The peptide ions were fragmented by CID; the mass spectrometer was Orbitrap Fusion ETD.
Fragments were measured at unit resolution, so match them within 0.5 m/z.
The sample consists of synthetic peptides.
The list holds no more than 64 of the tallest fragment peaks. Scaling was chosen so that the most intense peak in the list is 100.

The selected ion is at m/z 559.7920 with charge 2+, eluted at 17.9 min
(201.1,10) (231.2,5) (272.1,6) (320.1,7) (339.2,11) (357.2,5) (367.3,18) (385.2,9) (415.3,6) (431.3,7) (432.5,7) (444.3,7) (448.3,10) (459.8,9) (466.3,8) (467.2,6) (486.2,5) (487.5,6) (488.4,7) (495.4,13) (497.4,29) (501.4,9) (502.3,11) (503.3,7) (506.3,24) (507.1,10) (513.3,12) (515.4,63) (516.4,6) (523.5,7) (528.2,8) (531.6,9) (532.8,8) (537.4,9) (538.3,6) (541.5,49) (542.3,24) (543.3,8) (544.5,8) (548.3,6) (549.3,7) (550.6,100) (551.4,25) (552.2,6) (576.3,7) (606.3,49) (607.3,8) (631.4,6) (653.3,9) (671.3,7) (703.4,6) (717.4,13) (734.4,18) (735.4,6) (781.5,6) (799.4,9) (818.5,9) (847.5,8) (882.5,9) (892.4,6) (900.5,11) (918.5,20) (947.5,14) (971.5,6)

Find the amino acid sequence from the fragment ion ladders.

The neutral mass is 1117.569 Da for the 2+ precursor at m/z 559.7920.

y ions, from the C-terminus, starting at water plus a proton (19.018):
y 320.1: +301.1 = a gap, perhaps D + W
y 448.3: +128.2 = K/Q
y 549.3: +101.0 = T
y 606.3: +57.0 = G
y 734.4: +128.1 = K/Q
y 847.5: +113.1 = L/I
y 918.5: +71.0 = A
The gap from the last y ion to the whole peptide (MH+) is 200.1, which corresponds to a gap, perhaps A + E, or L/I + S, or T + V

b ions in order from the N-terminus, measured from a proton (1.007):
b2 201.1: +200.1 = a gap, perhaps A + E, or L/I + S, or T + V
b3 272.1: +71.0 = A
b4 385.2: +113.1 = L/I
b5 513.3: +128.1 = K/Q
b7 671.3: +158.0 = a gap, perhaps A + S, or G + T
b8 799.4: +128.1 = K/Q
b9 900.5: +101.1 = T
MH+ minus water minus the last b ion: 200.1 = a gap, perhaps A + E, or L/I + S, or T + V

Partial sequence: [200.1]AL(K/Q)GT(K/Q)T[200.1]. Mass does not tell L from I, so L stands for either.

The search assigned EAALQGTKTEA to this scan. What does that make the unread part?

- EA: calculated 200.080, observed 200.1
- EA: calculated 200.080, observed 200.1
The peptide's calculated mass is 1117.562 Da.

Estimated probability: 99%
Fragment annotation: y3 320.1 | y4 448.3 | y5 549.3 | y6 606.3 | y7 734.4 | y8 847.5 | y9 918.5 | y9 2+ 459.8 | b2 201.1 | b3 272.1 | b4 385.2 | b5 513.3 | b7 671.3 | b8 799.4 | b9 900.5 | b10 2+ 515.4 | y4-NH3 431.3 | y7-NH3 717.4 | y10-H2O 971.5 | b7-H2O 653.3 | b8-H2O 781.5 | b9-H2O 882.5 | a4 357.2 | y10 2+ or b5-H2O 495.4 | prec-H2O 2+ 550.6 | y6 13C 607.3 | y7 13C 735.4